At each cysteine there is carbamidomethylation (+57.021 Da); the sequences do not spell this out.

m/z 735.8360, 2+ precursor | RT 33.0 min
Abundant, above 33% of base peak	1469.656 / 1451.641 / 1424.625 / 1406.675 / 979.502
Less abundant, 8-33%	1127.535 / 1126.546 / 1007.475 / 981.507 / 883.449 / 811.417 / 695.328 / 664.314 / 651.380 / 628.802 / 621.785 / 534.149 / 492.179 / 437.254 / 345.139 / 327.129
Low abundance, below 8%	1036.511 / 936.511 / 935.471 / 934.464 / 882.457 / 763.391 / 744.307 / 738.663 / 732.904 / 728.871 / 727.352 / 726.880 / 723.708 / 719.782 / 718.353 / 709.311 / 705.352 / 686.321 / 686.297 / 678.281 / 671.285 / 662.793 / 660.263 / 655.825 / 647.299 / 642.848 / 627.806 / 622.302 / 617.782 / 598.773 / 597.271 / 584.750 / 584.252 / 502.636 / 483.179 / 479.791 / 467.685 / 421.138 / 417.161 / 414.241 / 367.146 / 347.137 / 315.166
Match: NETM(+15.99)PACTIYVR
Confidence: almost certain
Also possible: none
PTMs: oxidation on M4 | Elemental formula: C61H99N17O21S2 | Calculated monoisotopic mass: 1469.6643 Da | Mass error: -4.6 ppm | Backbone bonds with an ion: 6 of 11 | Residues the ladder does not order: N1-T3, T8-I9, Y10-R12
Fragment matches:
y3: 437.25
y5: 651.38
y6: 811.42
y7: 882.46
y8: 979.50
y9: 1126.55
b3: 345.14
b4: 492.18
b6: 660.26
b3-H2O: 327.13

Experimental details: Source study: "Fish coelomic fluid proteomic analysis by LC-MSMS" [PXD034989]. Peptides were generated by digestion with trypsin. Instrument = timsTOF Pro.